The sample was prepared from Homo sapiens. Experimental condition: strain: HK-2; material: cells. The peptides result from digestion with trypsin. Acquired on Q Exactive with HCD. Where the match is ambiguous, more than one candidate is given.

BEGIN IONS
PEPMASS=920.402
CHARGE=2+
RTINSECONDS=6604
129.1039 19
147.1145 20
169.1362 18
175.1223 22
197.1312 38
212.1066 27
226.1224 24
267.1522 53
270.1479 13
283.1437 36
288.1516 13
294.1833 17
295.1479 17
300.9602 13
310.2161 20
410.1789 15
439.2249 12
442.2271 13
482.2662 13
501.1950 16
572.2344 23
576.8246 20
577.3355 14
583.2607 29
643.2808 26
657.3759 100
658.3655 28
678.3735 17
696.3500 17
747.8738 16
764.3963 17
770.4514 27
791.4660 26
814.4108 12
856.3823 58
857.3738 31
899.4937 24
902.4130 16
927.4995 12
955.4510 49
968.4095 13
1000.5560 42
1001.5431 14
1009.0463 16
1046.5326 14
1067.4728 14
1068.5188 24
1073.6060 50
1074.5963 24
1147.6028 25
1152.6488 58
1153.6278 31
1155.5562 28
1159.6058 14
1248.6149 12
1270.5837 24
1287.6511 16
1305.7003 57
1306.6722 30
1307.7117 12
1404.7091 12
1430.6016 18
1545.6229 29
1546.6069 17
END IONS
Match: FFDC[+57.0215]DSLVC[+57.0215]LC[+57.0215]EFK (confident, 99%)
Calculated mass: 1838.7678 Da | Bonds covered: 11 of 13 | Protein: p21-activated protein kinase-interacting protein 1 (PAK1IP1, Q9NWT1) | Position in protein: 229-242 | Species: Homo sapiens | Observed mass: 1838.789 Da
Annotated peaks: 147.1145 (y1); 294.1833 (y2); 583.2607 (y4); 696.3500 (y5); 856.3823 (y6); 955.4510 (y7); 1068.5188 (y8); 1155.5562 (y9); 1270.5837 (y10); 1430.6016 (y11); 1545.6229 (y12); 295.1479 (b2); 410.1789 (b3); 1546.6069 (b12); 129.1039 (y1-H2O); 267.1522 (a2)